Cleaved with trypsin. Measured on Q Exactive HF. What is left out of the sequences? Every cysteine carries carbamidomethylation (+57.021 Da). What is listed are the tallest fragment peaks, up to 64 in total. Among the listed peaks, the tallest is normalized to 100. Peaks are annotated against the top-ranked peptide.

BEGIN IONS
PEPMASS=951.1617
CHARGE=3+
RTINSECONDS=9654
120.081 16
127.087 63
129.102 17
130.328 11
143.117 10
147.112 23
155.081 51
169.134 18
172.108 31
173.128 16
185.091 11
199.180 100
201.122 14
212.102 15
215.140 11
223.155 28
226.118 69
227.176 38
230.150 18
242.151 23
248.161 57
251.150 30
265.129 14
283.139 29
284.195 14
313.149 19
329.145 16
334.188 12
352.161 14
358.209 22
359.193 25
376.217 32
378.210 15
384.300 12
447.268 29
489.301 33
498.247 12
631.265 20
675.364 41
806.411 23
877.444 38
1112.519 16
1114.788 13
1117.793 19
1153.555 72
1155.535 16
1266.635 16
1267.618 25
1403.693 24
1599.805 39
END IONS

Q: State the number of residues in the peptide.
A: Number of residues: 27.

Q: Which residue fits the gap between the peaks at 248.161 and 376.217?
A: That is a gap of 128.056, so it matches glutamine (Q) (residue mass 128.059).

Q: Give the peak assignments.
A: 147.112 [y1 +K], 248.161 [y2 +T], 376.217 [y3 +Q], 489.301 [y4 +L], 675.364 [y6 +GE], 806.411 [y7 +M], 877.444 [y8 +A], 1153.555 [y10 +FE], 1266.635 [y11 +I], 1403.693 [y12 +H], 1599.805 [y14 +PV], 227.176 [b2 +II], 284.195 [b3 +G], 129.102 [y1-H2O], 230.150 [y2-H2O], 358.209 [y3-H2O], 359.193 [y3-NH3], 199.180 [a2], 127.087 [int. GP-CO], 155.081 [int. GP], 173.128 [int. TV-CO], 201.122 [int. TV], 223.155 [int. HI-CO], 226.118 [int. PQ], 242.151 [int. LQ], 251.150 [int. HI], 283.139 [int. GPQ], 313.149 [int. PQS], 329.145 [int. VND], 334.188 [int. PVH], 447.268 [int. LPVH], 120.081 [imm. F]

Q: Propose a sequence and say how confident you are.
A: IIGPQSGGTVNDLPVHIFEAMGELQTK, probability 99%

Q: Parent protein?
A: Type VI secretion system contractile sheath large subunit (PMI0748, B4ET60, Proteus mirabilis), residues 305 to 331.

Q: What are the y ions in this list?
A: y1, y2, y3, y4, y6, y7, y8, y10, y11, y12 and y14.

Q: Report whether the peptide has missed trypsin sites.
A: The peptide contains none.

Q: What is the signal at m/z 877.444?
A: The peak at m/z 877.444 comes from y8, that is, the last 8 residues (AMGELQTK), charge 1+.